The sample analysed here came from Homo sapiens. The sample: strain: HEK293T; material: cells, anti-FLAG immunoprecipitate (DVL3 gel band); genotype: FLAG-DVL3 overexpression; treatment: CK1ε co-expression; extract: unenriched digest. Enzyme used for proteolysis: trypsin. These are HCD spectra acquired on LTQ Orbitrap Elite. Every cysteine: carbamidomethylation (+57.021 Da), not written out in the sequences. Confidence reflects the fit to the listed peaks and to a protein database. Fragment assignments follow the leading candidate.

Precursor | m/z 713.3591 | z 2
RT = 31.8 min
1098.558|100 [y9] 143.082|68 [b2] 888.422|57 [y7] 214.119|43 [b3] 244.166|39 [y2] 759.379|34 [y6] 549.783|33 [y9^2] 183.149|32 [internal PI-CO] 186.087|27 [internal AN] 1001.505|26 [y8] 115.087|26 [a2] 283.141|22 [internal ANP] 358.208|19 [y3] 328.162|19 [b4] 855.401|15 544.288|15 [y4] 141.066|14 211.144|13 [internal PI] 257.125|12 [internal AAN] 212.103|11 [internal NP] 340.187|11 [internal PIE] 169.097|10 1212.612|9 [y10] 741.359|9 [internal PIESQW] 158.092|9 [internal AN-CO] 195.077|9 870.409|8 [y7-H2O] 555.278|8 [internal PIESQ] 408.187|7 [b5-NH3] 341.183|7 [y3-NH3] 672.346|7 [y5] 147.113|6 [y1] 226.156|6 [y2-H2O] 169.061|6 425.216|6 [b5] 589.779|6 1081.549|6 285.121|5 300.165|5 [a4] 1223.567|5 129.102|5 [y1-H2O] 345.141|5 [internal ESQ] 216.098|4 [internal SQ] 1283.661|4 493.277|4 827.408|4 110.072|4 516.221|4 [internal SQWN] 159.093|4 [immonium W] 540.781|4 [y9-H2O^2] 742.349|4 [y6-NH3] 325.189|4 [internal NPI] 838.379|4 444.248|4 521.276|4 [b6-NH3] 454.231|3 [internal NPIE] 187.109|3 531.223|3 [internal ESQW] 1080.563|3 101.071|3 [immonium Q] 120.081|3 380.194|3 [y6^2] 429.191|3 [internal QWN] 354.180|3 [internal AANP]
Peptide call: AAANPIESQWNPK (0.99)
Modified residues: none; Formula: C63H96N18O20; Precursor mass error: -0.8 ppm; Share of listed intensity explained: 87%; Backbone bonds with an ion: 11 of 12; Protein: DNA replication licensing factor MCM4 (MCM4, P33991); Protein's organism: Homo sapiens; Precursor neutral mass: 1424.704 Da; Residues whose order the peaks leave open: none